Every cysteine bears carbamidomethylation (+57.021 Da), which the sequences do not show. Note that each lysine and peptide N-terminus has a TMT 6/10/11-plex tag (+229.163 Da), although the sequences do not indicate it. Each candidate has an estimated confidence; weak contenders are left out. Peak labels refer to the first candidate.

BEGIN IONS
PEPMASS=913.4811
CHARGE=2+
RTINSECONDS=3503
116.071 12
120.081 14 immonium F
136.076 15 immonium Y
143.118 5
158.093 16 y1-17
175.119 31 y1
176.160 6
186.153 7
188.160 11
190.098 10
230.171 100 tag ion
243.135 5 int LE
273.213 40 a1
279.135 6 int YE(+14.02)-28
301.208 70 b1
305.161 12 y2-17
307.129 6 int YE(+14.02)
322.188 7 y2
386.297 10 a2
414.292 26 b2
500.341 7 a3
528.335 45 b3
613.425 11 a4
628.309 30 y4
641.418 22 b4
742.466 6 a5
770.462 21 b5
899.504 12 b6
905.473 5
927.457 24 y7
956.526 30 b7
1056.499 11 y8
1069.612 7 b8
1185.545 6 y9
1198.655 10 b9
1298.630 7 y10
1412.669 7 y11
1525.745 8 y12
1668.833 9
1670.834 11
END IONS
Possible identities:
1) ALNLEEGIEYE(+14.02)FR (confidence 90%)
Mods: methylation on E11; Theoretical neutral mass: 1824.9461 Da; Error: +0.9 ppm; From protein: Titin (Ttn, A2ASS6); Protein positions: 25273-25285; Organism: Mus musculus; Measured neutral mass: 1824.948 Da

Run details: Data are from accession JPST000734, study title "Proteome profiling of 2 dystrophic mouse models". The sample material stems from Mus musculus. The proteins were cleaved with trypsin. MS instrument: Q Exactive | fragmentation: HCD.